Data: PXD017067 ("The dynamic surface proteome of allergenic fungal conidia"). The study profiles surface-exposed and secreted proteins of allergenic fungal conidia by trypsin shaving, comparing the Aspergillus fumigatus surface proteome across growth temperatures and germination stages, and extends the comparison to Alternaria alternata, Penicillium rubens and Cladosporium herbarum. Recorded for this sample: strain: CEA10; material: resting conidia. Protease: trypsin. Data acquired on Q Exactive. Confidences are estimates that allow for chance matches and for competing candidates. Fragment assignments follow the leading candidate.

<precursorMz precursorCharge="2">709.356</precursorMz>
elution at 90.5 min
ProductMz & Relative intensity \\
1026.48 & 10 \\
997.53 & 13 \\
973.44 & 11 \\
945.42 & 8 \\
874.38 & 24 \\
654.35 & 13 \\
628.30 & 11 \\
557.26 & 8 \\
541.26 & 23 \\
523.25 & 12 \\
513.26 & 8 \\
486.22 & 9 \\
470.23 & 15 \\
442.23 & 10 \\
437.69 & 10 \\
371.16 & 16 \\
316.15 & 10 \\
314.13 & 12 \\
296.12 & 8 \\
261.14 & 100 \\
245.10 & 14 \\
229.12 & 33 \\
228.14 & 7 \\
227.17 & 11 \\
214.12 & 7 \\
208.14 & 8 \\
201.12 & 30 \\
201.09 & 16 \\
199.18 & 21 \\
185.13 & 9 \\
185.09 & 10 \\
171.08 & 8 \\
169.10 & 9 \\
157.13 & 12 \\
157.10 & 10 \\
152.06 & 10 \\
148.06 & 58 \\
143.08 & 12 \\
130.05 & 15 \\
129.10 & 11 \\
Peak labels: y1+ 148.06, y2+ 261.14, b2+ 229.12, b3+ 316.15, b9+ 874.38, b10+ 973.44, y1-H2O+ 130.05, b5-H2O+ 486.22, b11-H2O+ 1026.48, a2+ 201.12, int. GV-CO 129.10, int. GV 157.10, int. AI-CO 157.13, int. SP 185.09, int. AI 185.13, int. II-CO 199.18, int. II 227.17, int. GVA 228.14, int. PSE-H2O 296.12, int. PSE 314.13, int. PSEG 371.16, int. PSEGV 470.23, int. PSEGVA 541.26
Hits:
  VESTSPSEGVAIIE [probable]
Modified residues: none; Molecular formula: C60H100N14O25; Explained intensity: 73%; Bonds covered: 6 of 13; Observed mass: 1416.697 Da; Order taken from the database: V1-E2, T4-G9, A11-I12